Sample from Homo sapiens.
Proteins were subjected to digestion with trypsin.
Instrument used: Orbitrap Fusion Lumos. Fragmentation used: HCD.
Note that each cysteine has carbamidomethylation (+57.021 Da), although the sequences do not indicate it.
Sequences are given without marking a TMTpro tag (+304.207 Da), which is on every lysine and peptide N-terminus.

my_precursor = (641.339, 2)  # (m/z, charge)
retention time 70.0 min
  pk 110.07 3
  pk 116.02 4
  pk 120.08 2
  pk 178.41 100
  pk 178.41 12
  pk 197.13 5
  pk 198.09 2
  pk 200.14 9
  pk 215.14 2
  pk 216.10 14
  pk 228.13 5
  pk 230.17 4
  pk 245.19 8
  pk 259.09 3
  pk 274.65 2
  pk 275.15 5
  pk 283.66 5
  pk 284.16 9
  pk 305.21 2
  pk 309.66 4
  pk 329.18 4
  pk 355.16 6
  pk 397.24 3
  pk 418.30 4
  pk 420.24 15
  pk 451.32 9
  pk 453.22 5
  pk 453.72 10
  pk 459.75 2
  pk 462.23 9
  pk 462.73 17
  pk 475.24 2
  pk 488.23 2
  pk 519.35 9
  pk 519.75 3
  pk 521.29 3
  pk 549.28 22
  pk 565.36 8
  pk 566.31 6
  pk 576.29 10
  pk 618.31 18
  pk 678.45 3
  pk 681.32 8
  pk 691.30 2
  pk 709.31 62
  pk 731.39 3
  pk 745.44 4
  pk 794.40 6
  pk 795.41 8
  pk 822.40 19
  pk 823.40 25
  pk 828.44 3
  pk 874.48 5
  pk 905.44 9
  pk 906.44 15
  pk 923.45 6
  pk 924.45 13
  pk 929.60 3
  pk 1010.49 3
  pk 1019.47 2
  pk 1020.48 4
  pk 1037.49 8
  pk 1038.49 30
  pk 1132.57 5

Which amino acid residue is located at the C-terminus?
That is leucine or isoleucine (L/I).

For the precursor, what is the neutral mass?
A neutral mass of 1280.663 Da follows from (m/z − 1.00728) × 2.

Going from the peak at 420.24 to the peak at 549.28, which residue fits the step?
A residue mass of 129.04, that of glutamate (E), matches the observed gap of 129.04.

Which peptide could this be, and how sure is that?
  DECITNLL (confident)

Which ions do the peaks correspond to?
ion	m/z
y2	245.19
intact tag	305.21
internal-ITN	329.18
b1	420.24
a2	521.29
b2	549.28
a3	681.32
b3-18	691.30
b3	709.31
a4	794.40
b4	822.40
b5-18	905.44
b5	923.45
b6-18	1019.47
b6	1037.49
b7-18	1132.57